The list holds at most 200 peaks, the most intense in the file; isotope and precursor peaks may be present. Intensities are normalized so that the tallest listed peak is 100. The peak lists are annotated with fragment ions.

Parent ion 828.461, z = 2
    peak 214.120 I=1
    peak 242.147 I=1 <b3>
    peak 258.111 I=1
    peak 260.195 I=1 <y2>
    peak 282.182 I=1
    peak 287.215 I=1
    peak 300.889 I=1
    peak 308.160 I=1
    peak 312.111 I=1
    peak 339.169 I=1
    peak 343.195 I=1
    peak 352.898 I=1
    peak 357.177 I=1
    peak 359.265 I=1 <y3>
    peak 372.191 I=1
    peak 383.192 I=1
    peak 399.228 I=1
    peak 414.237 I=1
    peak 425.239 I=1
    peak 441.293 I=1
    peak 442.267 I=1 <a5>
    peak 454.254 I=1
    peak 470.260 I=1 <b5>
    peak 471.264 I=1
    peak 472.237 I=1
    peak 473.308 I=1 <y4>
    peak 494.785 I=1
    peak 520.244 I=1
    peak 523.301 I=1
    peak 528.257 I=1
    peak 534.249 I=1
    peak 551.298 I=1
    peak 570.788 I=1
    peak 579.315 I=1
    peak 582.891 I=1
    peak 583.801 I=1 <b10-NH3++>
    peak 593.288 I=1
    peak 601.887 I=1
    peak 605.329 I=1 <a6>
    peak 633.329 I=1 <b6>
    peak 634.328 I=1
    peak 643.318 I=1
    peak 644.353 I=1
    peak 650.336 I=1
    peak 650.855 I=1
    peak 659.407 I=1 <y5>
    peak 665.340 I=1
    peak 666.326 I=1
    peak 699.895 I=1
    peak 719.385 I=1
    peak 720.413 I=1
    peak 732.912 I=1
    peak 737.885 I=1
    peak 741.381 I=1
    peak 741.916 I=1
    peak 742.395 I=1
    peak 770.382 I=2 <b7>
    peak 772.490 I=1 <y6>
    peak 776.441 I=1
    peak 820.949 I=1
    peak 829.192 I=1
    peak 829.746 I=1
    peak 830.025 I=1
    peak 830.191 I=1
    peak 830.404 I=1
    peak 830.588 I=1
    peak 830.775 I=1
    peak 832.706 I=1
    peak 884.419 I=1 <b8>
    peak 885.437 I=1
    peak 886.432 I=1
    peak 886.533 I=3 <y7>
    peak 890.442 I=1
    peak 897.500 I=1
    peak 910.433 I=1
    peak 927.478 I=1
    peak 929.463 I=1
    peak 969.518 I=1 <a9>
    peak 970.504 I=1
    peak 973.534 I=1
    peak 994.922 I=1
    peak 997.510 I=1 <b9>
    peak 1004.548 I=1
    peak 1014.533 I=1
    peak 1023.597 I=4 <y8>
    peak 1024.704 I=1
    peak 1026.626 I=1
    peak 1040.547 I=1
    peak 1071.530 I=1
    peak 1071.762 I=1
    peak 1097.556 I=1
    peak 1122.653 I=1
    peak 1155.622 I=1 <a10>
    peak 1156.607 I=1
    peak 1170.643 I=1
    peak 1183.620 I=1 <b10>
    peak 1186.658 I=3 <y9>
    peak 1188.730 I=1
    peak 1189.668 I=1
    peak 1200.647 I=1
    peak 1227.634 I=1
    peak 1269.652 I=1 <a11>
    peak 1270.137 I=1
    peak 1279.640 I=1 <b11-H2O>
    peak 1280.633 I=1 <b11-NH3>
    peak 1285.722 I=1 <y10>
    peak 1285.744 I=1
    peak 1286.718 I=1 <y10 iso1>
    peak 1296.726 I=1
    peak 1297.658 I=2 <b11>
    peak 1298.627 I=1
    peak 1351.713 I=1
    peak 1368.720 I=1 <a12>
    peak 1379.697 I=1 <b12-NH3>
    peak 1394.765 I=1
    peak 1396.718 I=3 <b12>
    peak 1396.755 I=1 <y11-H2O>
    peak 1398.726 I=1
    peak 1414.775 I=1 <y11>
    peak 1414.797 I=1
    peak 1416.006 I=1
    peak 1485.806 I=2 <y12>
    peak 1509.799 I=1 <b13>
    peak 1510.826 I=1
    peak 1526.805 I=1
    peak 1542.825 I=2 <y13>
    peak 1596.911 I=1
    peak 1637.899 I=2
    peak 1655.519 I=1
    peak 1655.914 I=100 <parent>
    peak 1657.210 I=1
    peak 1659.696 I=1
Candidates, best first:
  IGAEVYHNLK(+58.01)NVIK | likely, 75%
  other | long shot, 25%
Precursor neutral mass: 1654.907 Da

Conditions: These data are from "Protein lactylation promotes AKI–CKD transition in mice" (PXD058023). Sample origin: Mus musculus. The sample: material: kidney. The peptides result from digestion with trypsin. The spectra were recorded on timsTOF Pro. Charge deconvolution was applied to those fragments whose charge was readable.